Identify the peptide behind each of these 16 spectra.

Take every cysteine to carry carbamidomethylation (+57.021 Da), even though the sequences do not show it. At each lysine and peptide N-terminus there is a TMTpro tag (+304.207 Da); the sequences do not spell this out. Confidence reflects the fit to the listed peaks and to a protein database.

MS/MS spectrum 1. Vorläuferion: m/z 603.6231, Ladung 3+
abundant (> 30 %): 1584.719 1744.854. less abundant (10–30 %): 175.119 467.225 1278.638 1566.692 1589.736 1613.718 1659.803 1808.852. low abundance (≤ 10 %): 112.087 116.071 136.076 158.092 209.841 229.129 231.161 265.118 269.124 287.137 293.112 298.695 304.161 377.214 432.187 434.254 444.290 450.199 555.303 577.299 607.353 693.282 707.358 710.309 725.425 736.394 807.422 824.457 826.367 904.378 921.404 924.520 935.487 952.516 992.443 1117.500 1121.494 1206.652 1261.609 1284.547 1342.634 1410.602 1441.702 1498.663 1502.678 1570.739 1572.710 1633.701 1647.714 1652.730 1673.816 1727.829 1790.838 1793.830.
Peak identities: 175.12 is y1 | 304.16 is y2 | 467.23 is y3 | 710.31 is y5 | 231.16 is b1^2 | 377.21 is b3^2 | 824.46 is b4 | 952.52 is b5 | 1342.63 is b8 | 158.09 is y1-17 | 287.14 is y2-17 | 450.20 is y3-17 | 693.28 is y5-17 | 921.40 is y7-64 | 992.44 is y8-64 | 1284.55 is y10-64 | 607.35 is b2-17 | 736.39 is b3-17 | 935.49 is b5-17 | 1278.64 is b8-64 | 1441.70 is b9-64 | 1570.74 is b10-64 | 725.43 is a3 | 924.52 is a5 | 1808.85 is precursor | 112.09 is imm. R-17 | 136.08 is imm. Y
Candidates:
  RYEAQM[+15.9949]QDYER: 0.99
Molecular formula: C70[13C]7H118N20[15N]2O26S; Protein's organism: Python bivittatus; Measured neutral mass: 1807.847 Da

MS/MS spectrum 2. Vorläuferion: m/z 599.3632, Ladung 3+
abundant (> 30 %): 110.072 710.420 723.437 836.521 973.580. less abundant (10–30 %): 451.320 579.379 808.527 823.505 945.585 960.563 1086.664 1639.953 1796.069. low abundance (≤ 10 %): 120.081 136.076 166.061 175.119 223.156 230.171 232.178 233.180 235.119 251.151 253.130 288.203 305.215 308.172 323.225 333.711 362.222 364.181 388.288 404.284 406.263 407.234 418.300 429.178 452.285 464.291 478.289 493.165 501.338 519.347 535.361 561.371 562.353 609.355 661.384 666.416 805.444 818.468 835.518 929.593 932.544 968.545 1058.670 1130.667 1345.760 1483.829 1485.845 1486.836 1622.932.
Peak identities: 451.32 is y1 | 579.38 is y2 | 710.42 is y3 | 823.51 is y4 | 960.56 is y5 | 1130.67 is y7 | 406.26 is b1 | 519.35 is b2 | 666.42 is b3 | 723.44 is b4 | 836.52 is b5 | 973.58 is b6 | 1086.66 is b7 | 609.36 is b8^2 | 1345.76 is b9 | 561.37 is y2-18 | 562.35 is y2-17 | 501.34 is b2-18 | 478.29 is b6-18^2 | 808.53 is a5 | 945.59 is a6 | 1058.67 is a7 | 1796.07 is precursor | 223.16 is int LH-28 | 251.15 is int LH | 308.17 is int GLH | 110.07 is imm. H | 120.08 is imm. F | 305.22 is tag ion
Candidates:
  TLFGLHLMQK: 0.99
Molecular formula: C71[13C]14H140N16[15N]4O19S; Protein's organism: Python bivittatus; Measured neutral mass: 1795.068 Da

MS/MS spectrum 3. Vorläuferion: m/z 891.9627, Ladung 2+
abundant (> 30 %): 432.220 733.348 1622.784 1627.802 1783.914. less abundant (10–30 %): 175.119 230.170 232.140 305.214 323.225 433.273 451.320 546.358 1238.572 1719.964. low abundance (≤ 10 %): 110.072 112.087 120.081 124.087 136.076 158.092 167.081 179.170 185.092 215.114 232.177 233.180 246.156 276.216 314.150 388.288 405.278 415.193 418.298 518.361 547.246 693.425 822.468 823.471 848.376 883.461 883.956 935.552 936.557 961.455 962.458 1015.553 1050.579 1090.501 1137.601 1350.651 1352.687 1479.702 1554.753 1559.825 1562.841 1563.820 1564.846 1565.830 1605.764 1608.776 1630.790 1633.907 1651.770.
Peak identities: 175.12 is y1 | 232.14 is y2 | 432.22 is y4 | 547.25 is y5 | 733.35 is y7 | 848.38 is y8 | 961.46 is y9 | 1090.50 is y10 | 1350.65 is y12 | 433.27 is b1 | 546.36 is b2 | 693.43 is b3 | 822.47 is b4 | 935.55 is b5 | 1050.58 is b6 | 1137.60 is b7 | 158.09 is y1-17 | 215.11 is y2-17 | 415.19 is y4-17 | 405.28 is a1 | 518.36 is a2 | 112.09 is imm. R-17 | 120.08 is imm. F | 305.21 is tag ion | 936.56 is b5 M+1
Candidates:
  QLFEIDSVDAEGR: 0.99
Molecular formula: C71[13C]7H124N18[15N]2O27; Protein's organism: Python bivittatus; Measured neutral mass: 1781.911 Da

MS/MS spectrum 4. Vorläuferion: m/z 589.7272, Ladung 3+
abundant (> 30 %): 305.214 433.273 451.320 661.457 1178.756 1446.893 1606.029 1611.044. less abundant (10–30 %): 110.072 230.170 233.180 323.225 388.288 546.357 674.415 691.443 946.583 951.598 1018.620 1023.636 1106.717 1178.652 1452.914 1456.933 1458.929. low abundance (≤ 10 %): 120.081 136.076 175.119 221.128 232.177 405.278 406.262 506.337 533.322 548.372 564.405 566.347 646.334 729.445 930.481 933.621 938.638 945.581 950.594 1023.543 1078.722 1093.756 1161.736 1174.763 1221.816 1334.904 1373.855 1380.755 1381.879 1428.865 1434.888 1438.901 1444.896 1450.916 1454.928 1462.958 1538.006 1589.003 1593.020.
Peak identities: 451.32 is y1 | 564.41 is y2 | 661.46 is y3 | 1093.76 is y4 | 1221.82 is y5 | 1334.90 is y6 | 433.27 is b1 | 546.36 is b2 | 674.42 is b3 | 1106.72 is b4 | 405.28 is a1 | 1078.72 is a4 | 305.21 is tag ion
Candidates:
  QLQKPLK: 0.99
Molecular formula: C63[13C]21H146N14[15N]6O19; Protein's organism: Python bivittatus; Measured neutral mass: 1766.160 Da

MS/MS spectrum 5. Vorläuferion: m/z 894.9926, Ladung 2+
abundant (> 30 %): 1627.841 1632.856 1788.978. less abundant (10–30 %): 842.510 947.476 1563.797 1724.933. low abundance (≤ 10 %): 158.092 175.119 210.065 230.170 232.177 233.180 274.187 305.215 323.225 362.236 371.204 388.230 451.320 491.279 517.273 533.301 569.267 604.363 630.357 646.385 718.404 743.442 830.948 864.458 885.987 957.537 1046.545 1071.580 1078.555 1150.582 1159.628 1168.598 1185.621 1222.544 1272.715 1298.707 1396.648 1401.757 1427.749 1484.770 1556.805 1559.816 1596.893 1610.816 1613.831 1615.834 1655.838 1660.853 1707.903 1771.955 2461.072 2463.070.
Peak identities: 175.12 is y1 | 274.19 is y2 | 388.23 is y3 | 517.27 is y4 | 630.36 is y5 | 743.44 is y6 | 842.51 is y7 | 957.54 is y8 | 1071.58 is y9 | 1185.62 is y10 | 1298.71 is y11 | 1427.75 is y12 | 362.24 is b1 | 491.28 is b2 | 604.36 is b3 | 718.40 is b4 | 947.48 is b6 | 1046.55 is b7 | 1159.63 is b8 | 1272.72 is b9 | 1401.76 is b10 | 158.09 is y1-17 | 371.20 is y3-17 | 1168.60 is y10-17 | 885.99 is precursor-18^2 | 1788.98 is precursor | 305.22 is tag ion
Candidates:
  GELNNDVILENVR: 0.99
Molecular formula: C70[13C]7H130N20[15N]2O26; Protein's organism: Python bivittatus; Measured neutral mass: 1787.971 Da

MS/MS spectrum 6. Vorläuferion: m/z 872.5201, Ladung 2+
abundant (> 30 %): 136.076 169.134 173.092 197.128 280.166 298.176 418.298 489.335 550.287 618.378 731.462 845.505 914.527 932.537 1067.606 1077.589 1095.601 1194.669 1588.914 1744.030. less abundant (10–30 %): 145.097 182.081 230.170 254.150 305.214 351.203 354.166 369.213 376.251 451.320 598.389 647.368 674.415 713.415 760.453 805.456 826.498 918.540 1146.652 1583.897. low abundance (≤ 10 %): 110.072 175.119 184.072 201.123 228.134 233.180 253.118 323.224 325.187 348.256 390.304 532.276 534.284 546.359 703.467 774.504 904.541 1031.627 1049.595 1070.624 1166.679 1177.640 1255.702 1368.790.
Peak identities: 451.32 is y1 | 598.39 is y2 | 713.42 is y3 | 826.50 is y4 | 1070.62 is y6 | 1255.70 is y8 | 1368.79 is y9 | 376.25 is b1 | 489.34 is b2 | 546.36 is b3 | 674.42 is b4 | 805.46 is b5 | 918.54 is b6 | 1031.63 is b7 | 1146.65 is b8 | 348.26 is a1 | 1744.03 is precursor | 305.21 is tag ion
Candidates:
  ALGQMLLDFK: 0.90
Molecular formula: C68[13C]14H136N14[15N]4O20S; Protein's organism: Python bivittatus; Measured neutral mass: 1743.026 Da

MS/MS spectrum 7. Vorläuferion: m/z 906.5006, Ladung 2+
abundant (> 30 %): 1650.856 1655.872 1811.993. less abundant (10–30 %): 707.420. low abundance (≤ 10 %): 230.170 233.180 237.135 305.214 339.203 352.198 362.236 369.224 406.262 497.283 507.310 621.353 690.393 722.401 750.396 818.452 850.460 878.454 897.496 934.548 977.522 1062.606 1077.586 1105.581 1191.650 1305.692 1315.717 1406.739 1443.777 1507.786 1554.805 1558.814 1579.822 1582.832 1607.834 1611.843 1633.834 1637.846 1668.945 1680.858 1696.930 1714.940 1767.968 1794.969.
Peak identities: 369.22 is y3 | 497.28 is y4 | 707.42 is y6 | 934.55 is y8 | 1062.61 is y9 | 1191.65 is y10 | 1305.69 is y11 | 1406.74 is y12 | 406.26 is b1 | 507.31 is b2 | 621.35 is b3 | 750.40 is b4 | 878.45 is b5 | 977.52 is b6 | 1105.58 is b7 | 1315.72 is b9 | 1443.78 is b10 | 1696.93 is b12 | 352.20 is y3-17 | 690.39 is y6-17 | 818.45 is y7-17 | 722.40 is a4 | 850.46 is a5 | 1077.59 is a7 | 1668.95 is a12 | 897.50 is precursor-18^2 | 1811.99 is precursor | 339.20 is int QPL | 305.21 is tag ion
Candidates:
  TTNEQVQPLQPRP: 0.99
Molecular formula: C72[13C]7H131N21[15N]2O25; Protein's organism: Python bivittatus; Measured neutral mass: 1810.987 Da

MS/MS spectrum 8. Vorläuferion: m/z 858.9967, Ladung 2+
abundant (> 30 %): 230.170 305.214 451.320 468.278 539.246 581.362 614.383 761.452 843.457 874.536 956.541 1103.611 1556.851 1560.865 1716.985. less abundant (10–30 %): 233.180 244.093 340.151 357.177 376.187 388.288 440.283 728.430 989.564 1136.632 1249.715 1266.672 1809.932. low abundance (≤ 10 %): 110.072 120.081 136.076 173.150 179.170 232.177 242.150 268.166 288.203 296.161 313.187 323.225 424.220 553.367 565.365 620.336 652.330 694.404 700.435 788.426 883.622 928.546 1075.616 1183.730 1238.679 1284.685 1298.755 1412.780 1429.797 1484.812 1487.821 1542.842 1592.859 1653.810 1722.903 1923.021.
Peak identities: 451.32 is y1 | 614.38 is y2 | 761.45 is y3 | 874.54 is y4 | 989.56 is y5 | 1136.63 is y6 | 1249.72 is y7 | 468.28 is b1 | 581.36 is b2 | 728.43 is b3 | 843.46 is b4 | 956.54 is b5 | 1103.61 is b6 | 1266.67 is b7 | 440.28 is a1 | 553.37 is a2 | 700.44 is a3 | 928.55 is a5 | 1075.62 is a6 | 1238.68 is a7 | 1716.99 is precursor | 376.19 is int IFD | 424.22 is int LFY | 539.25 is int DLFY | 120.08 is imm. F | 136.08 is imm. Y | 305.21 is tag ion
Candidates:
  YIFDLFYK: 0.99
Molecular formula: C74[13C]14H127N11[15N]4O19; Protein's organism: Python bivittatus; Measured neutral mass: 1715.979 Da

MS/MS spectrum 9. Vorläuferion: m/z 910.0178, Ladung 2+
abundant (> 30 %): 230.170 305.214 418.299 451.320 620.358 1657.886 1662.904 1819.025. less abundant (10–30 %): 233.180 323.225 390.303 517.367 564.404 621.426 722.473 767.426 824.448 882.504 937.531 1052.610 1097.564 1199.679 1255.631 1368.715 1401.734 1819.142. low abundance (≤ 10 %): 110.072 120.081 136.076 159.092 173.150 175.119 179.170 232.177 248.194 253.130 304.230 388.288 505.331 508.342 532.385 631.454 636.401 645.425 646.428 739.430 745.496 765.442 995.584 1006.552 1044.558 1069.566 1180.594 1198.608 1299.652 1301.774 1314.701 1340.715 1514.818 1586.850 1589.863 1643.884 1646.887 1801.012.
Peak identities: 451.32 is y1 | 564.40 is y2 | 621.43 is y3 | 722.47 is y4 | 882.50 is y5 | 995.58 is y6 | 1052.61 is y7 | 1199.68 is y8 | 1314.70 is y9 | 1401.73 is y10 | 418.30 is b1 | 505.33 is b2 | 620.36 is b3 | 767.43 is b4 | 824.45 is b5 | 937.53 is b6 | 1097.56 is b7 | 1198.61 is b8 | 1255.63 is b9 | 1368.72 is b10 | 1180.59 is b8-18 | 390.30 is a1 | 739.43 is a4 | 1069.57 is a7 | 1340.72 is a10 | 1819.03 is precursor | 120.08 is imm. F | 305.21 is tag ion
Candidates:
  LSDFGLCTGLK: 0.99
Molecular formula: C69[13C]14H137N15[15N]4O23S; Measured neutral mass: 1818.021 Da

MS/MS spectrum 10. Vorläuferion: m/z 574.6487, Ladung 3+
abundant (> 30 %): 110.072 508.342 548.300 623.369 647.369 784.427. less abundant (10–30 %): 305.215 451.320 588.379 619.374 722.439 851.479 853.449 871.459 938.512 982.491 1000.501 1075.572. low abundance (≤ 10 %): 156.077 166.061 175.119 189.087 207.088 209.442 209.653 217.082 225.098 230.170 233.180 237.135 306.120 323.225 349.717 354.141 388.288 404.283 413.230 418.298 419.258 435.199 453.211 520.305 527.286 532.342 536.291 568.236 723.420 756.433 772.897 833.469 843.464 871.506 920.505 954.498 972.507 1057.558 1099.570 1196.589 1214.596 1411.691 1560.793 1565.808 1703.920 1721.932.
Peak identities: 451.32 is y1 | 508.34 is y2 | 623.37 is y3 | 722.44 is y4 | 851.48 is y5 | 938.51 is y6 | 1075.57 is y7 | 419.26 is b1 | 548.30 is b2 | 647.37 is b3 | 784.43 is b4 | 871.46 is b5 | 1000.50 is b6 | 1099.57 is b7 | 1214.60 is b8 | 833.47 is y5-18 | 920.51 is y6-18 | 1057.56 is y7-18 | 853.45 is b5-18 | 982.49 is b6-18 | 1196.59 is b8-18 | 520.31 is a2 | 619.37 is a3 | 756.43 is a4 | 843.46 is a5 | 972.51 is a6 | 1721.93 is precursor | 189.09 is int SE-28 | 207.09 is int HS-18 | 217.08 is int SE | 225.10 is int HS | 237.14 is int VH | 354.14 is int HSE | 453.21 is int EVHS | 110.07 is imm. H | 305.22 is tag ion
Candidates:
  NEVHSEVDGK: 0.99
Molecular formula: C61[13C]14H122N16[15N]4O25; Protein's organism: Python bivittatus; Measured neutral mass: 1720.924 Da

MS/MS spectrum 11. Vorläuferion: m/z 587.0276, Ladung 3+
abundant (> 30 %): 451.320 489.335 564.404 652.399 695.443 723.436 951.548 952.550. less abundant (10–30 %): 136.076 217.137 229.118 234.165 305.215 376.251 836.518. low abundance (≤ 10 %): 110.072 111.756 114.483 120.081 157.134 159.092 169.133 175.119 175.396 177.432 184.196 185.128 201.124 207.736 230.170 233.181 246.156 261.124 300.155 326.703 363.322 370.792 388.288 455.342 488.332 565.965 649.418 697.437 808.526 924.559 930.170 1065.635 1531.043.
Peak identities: 451.32 is y1 | 564.40 is y2 | 695.44 is y3 | 808.53 is y4 | 376.25 is b1 | 489.34 is b2 | 652.40 is b3 | 723.44 is b4 | 836.52 is b5 | 951.55 is b6 | 157.13 is int AI-28 | 185.13 is int AI | 201.12 is int ID-28 | 229.12 is int ID | 300.16 is int AID | 136.08 is imm. Y | 305.22 is tag ion
Candidates:
  ALYAIDLMLK: 0.99
Molecular formula: C70[13C]14H141N13[15N]4O20S; Protein's organism: Python bivittatus; Measured neutral mass: 1758.061 Da

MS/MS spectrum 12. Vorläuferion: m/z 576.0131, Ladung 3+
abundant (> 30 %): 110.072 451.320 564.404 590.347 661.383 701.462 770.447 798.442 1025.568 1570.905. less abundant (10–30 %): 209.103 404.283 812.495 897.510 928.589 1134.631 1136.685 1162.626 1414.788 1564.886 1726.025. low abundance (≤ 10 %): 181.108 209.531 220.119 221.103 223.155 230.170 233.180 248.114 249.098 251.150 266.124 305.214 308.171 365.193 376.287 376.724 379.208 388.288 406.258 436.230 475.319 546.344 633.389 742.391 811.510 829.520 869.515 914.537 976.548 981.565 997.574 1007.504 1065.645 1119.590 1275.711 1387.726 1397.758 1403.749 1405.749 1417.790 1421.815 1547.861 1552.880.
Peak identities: 451.32 is y1 | 564.40 is y2 | 701.46 is y3 | 829.52 is y4 | 928.59 is y5 | 1065.65 is y6 | 1136.69 is y7 | 404.28 is b1 | 475.32 is b2 | 590.35 is b3 | 661.38 is b4 | 798.44 is b5 | 897.51 is b6 | 1025.57 is b7 | 1162.63 is b8 | 1275.71 is b9 | 811.51 is y4-18 | 812.50 is y4-17 | 376.29 is a1 | 633.39 is a4 | 770.45 is a5 | 869.52 is a6 | 997.57 is a7 | 1134.63 is a8 | 1726.03 is precursor | 181.11 is int AH-28 | 209.10 is int AH | 223.16 is int HL-28 | 251.15 is int HL | 266.12 is int QH | 308.17 is int AHV | 365.19 is int HVQ | 379.21 is int QHL | 436.23 is int AHVQ | 110.07 is imm. H | 305.21 is tag ion
Candidates:
  VADAHVQHLK: 0.99
Molecular formula: C65[13C]14H130N18[15N]4O20; Protein's organism: Python bivittatus; Measured neutral mass: 1725.017 Da

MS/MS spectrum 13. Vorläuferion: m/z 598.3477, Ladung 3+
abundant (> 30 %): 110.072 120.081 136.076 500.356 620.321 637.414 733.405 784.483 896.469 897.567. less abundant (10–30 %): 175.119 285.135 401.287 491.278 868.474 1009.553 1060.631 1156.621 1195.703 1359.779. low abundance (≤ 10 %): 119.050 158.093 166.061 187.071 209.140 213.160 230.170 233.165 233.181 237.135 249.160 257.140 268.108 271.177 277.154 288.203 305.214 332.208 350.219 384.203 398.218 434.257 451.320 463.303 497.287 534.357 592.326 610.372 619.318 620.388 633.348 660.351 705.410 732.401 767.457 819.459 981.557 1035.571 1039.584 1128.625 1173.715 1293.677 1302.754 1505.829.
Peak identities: 175.12 is y1 | 288.20 is y2 | 401.29 is y3 | 500.36 is y4 | 637.41 is y5 | 784.48 is y6 | 897.57 is y7 | 1060.63 is y8 | 1173.72 is y9 | 1302.75 is y10 | 1359.78 is y11 | 434.26 is b1 | 491.28 is b2 | 620.32 is b3 | 733.41 is b4 | 896.47 is b5 | 1009.55 is b6 | 1156.62 is b7 | 1293.68 is b8 | 1505.83 is b10 | 158.09 is y1-17 | 271.18 is y2-17 | 620.39 is y5-17 | 767.46 is y6-17 | 592.33 is a3 | 705.41 is a4 | 868.47 is a5 | 981.56 is a6 | 1128.63 is a7 | 187.07 is int GE | 209.14 is int HV-28 | 213.16 is int VI | 237.14 is int HV | 249.16 is int LY-28 | 257.14 is int FH-28 | 277.15 is int LY | 285.14 is int FH | 350.22 is int HVI | 384.20 is int FHV | 398.22 is int LFH | 463.30 is int HVIL | 497.29 is int LFHV | 110.07 is imm. H | 120.08 is imm. F | 136.08 is imm. Y | 305.21 is tag ion
Candidates:
  EGELYLFHVILR: 0.99
Molecular formula: C79[13C]7H134N18[15N]2O21; Protein's organism: Python bivittatus; Measured neutral mass: 1792.021 Da

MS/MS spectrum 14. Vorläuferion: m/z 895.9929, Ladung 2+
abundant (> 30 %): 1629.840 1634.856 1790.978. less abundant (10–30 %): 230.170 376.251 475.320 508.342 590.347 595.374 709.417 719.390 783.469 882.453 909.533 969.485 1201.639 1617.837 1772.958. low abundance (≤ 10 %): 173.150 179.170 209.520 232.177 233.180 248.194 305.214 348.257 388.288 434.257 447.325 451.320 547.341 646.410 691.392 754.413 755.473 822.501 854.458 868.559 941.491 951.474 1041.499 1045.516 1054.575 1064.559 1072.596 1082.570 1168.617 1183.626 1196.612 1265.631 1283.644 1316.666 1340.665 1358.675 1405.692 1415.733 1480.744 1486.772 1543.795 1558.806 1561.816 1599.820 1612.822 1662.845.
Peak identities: 451.32 is y1 | 508.34 is y2 | 595.37 is y3 | 709.42 is y4 | 822.50 is y5 | 909.53 is y6 | 1072.60 is y7 | 1201.64 is y8 | 1316.67 is y9 | 1415.73 is y10 | 376.25 is b1 | 475.32 is b2 | 590.35 is b3 | 719.39 is b4 | 882.45 is b5 | 969.49 is b6 | 1082.57 is b7 | 1196.61 is b8 | 1283.64 is b9 | 1340.67 is b10 | 1183.63 is y8-18 | 951.47 is b6-18 | 1064.56 is b7-18 | 1265.63 is b9-18 | 348.26 is a1 | 447.33 is a2 | 691.39 is a4 | 854.46 is a5 | 941.49 is a6 | 1054.58 is a7 | 1168.62 is a8 | 1790.98 is precursor | 305.21 is tag ion
Candidates:
  AVDEYSLNSGK: 0.99
Molecular formula: C66[13C]14H129N15[15N]4O26; Protein's organism: Python bivittatus; Measured neutral mass: 1789.971 Da

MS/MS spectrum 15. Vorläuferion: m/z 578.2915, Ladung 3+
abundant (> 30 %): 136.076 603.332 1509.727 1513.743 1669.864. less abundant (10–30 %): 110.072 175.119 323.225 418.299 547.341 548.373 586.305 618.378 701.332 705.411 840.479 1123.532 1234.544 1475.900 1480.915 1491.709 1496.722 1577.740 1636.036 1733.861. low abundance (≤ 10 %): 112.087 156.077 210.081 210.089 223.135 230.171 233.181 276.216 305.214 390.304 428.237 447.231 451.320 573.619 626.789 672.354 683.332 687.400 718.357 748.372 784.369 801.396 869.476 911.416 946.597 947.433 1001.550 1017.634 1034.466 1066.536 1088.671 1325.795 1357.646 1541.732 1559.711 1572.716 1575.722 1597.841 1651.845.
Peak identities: 175.12 is y1 | 223.14 is y3^2 | 603.33 is y5 | 718.36 is y6 | 418.30 is b1 | 547.34 is b2 | 618.38 is b3 | 705.41 is b4 | 428.24 is y3-17 | 586.31 is y5-17 | 701.33 is y6-17 | 801.40 is y7-64 | 687.40 is b4-18 | 1066.54 is b7-64 | 1541.73 is b11-17 | 390.30 is a1 | 112.09 is imm. R-17 | 136.08 is imm. Y | 305.21 is tag ion
Candidates:
  IEASYM[+15.9949]DGTNRR: 0.99
Molecular formula: C65[13C]7H118N20[15N]2O25S; Protein's organism: Python bivittatus; Measured neutral mass: 1731.853 Da

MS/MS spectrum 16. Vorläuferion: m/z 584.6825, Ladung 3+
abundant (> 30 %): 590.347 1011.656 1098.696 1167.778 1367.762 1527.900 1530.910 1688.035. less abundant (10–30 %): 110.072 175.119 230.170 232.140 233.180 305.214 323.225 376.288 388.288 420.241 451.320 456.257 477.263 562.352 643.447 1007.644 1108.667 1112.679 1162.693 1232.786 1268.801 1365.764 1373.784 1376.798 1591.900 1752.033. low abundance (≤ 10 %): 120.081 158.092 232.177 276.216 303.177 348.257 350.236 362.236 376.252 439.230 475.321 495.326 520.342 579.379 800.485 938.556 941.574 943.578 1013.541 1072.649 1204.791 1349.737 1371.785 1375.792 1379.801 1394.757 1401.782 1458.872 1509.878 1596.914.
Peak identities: 175.12 is y1 | 1162.69 is y7 | 420.24 is b1 | 477.26 is b2 | 590.35 is b3 | 800.49 is b5 | 1232.79 is b6 | 158.09 is y1-17 | 456.26 is y4-64 | 1098.70 is y7-64 | 1268.80 is y9-64 | 562.35 is a3 | 1204.79 is a6 | 1752.03 is precursor | 305.21 is tag ion
Candidates:
  DGIPLKPTM[+15.9949]R: 0.90
Molecular formula: C65[13C]14H136N16[15N]4O21S; Protein's organism: Python bivittatus; Measured neutral mass: 1751.026 Da

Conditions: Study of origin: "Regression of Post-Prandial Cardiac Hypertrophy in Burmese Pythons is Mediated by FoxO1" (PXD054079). Species sampled: Python bivittatus. The protein sample was treated with trypsin for digestion. MS used: Q Exactive HF-X. The software merged each recognised isotope cluster into one peak at charge 1.